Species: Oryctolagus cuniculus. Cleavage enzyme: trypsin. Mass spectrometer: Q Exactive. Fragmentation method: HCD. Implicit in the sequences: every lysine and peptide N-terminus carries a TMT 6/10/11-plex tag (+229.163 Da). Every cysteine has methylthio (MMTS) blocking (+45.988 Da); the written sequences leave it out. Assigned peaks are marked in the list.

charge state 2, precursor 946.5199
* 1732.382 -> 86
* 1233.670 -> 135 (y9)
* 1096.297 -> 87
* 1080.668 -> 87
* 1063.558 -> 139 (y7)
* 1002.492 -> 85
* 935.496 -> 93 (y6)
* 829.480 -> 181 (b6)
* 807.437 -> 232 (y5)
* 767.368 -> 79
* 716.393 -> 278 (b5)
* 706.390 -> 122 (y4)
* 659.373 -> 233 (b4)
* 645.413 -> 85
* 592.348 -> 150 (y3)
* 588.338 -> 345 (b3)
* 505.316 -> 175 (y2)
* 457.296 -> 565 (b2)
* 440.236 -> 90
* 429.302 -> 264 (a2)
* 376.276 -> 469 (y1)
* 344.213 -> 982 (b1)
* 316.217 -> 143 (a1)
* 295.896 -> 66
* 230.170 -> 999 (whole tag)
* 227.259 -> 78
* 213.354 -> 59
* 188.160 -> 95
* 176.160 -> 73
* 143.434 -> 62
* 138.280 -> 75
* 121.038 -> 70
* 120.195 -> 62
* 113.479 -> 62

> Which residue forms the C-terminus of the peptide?
The residue is lysine (K).

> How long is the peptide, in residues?
Length: 13 residues.

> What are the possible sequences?
NIMAGLQQTNSEK
Confidence in the match: firm

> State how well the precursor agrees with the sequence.
The error is +0.7 ppm relative to the theoretical m/z of 946.5192.